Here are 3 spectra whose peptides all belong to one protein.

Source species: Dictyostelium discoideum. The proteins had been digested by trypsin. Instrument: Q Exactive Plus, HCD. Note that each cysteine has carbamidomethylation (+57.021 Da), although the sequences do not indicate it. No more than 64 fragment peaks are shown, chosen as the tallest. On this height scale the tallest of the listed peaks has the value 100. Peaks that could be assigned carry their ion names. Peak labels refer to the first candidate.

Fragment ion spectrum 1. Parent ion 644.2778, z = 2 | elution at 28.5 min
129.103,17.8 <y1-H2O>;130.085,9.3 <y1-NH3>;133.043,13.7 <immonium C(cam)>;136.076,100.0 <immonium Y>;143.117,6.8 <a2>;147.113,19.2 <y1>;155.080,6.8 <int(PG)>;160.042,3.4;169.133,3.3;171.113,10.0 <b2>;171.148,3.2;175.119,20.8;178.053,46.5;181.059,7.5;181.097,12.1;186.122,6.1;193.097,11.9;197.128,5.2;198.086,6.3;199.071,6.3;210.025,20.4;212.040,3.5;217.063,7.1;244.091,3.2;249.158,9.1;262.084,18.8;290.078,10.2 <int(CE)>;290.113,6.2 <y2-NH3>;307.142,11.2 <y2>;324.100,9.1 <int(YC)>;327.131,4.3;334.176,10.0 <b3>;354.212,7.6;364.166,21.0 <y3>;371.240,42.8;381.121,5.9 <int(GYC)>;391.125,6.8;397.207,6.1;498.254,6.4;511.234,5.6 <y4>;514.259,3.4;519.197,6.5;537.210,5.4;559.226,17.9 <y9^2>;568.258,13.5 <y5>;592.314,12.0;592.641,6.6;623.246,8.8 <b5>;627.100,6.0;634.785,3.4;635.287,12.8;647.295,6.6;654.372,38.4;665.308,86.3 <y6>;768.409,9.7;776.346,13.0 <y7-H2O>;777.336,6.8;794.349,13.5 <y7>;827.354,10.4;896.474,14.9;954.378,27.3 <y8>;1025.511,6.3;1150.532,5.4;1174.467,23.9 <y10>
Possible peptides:
1. IGYCEPGFGCK	99%
Probably co-isolated: M[Oxidation]NEQNPWPVR [z=2] - 175.119 is y1 | 262.084 is b2 | 371.240 is y3 | 391.125 is b3 | 654.372 is y5 | 896.474 is y7 | 1025.511 is y8

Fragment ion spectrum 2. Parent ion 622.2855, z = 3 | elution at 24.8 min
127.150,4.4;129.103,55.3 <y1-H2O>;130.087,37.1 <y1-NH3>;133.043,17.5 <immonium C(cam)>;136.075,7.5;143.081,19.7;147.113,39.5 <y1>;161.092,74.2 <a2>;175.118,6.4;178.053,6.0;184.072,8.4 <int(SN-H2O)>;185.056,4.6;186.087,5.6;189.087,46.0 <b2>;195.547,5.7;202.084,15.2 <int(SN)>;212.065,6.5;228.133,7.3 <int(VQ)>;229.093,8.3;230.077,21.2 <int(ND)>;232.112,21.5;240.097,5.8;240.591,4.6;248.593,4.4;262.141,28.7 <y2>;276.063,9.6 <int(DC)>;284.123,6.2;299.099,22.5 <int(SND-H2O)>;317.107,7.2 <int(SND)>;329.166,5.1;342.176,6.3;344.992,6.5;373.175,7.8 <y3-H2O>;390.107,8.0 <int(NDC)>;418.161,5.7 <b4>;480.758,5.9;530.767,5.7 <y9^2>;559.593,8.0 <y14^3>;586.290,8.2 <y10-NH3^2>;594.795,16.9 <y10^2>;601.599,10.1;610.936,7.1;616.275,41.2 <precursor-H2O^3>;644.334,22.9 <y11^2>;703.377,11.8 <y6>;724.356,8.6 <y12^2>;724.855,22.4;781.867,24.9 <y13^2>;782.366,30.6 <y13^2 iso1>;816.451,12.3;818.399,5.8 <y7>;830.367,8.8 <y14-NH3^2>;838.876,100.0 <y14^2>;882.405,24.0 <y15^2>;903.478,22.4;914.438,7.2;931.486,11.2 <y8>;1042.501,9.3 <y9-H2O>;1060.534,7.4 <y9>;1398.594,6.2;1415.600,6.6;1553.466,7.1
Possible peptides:
1. TSNDCVQELDRGVEDK	99%

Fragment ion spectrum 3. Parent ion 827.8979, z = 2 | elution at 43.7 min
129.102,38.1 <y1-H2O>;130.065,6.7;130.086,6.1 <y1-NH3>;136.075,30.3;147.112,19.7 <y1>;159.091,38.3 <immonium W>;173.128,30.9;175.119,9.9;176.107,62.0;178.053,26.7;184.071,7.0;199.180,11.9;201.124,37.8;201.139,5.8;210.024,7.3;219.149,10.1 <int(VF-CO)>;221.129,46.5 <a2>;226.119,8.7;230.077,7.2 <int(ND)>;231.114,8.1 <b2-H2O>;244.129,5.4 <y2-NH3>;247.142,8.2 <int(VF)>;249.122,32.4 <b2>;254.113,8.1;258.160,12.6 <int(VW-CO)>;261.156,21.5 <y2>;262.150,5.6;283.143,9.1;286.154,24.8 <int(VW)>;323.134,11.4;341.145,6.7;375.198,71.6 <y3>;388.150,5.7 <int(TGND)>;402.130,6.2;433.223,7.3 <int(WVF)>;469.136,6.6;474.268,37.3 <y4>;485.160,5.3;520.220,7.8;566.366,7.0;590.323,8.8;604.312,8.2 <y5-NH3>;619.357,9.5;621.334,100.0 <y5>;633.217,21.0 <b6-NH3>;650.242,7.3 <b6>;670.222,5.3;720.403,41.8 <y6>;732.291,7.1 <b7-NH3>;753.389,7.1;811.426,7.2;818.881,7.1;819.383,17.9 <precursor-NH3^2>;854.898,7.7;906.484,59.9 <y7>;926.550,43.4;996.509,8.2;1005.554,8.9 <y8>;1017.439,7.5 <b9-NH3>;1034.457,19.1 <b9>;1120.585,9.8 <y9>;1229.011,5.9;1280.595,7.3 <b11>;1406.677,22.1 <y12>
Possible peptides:
1. FTGNDDVWVFVNNK	99%

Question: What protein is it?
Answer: Protein psiM (psiM, Q54P69).

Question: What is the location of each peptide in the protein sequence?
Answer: FTGNDDVWVFVNNK (178-191), TSNDCVQELDRGVEDK (386-401), IGYCEPGFGCK (587-597).

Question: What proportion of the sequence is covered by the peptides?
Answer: 41 of 733 residues; coverage 6%.